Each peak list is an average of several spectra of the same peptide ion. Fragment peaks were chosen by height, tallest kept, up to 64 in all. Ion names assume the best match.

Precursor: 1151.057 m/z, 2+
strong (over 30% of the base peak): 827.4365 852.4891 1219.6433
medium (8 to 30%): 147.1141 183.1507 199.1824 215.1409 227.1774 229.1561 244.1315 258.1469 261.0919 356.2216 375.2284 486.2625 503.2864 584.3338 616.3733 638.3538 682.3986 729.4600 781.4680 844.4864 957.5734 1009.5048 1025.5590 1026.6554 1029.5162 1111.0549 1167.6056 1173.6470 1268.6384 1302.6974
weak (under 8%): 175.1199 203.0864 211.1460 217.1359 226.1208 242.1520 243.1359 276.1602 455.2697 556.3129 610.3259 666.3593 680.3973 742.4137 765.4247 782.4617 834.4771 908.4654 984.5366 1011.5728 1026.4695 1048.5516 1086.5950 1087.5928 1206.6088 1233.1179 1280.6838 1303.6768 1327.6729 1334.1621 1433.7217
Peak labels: 147.1141 [y1], 215.1409 [a2], 243.1359 [b2], 258.1469 [y2-H2O], 276.1602 [y2], 375.2284 [y3], 486.2625 [y4-NH3], 503.2864 [y4], 616.3733 [y5], 729.4600 [y6], 844.4864 [y7], 957.5734 [y8], 1173.6470 [y10], 1302.6974 [y11], 1433.7217 [y12]
ID: LEYLMAM[+15.9949]MESEIDLLQVEK (prob. 0.60); else LEYLM[+15.9949]AMMESEIDLLQVEK (prob. 0.30); else LEYLMAMM[+15.9949]ESEIDLLQVEK (prob. 0.05)
Source protein: Lon protease (lon, P0A9M0)
Position in protein: 193-211

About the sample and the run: Taxonomy: Escherichia coli. Acquired with HCD fragmentation.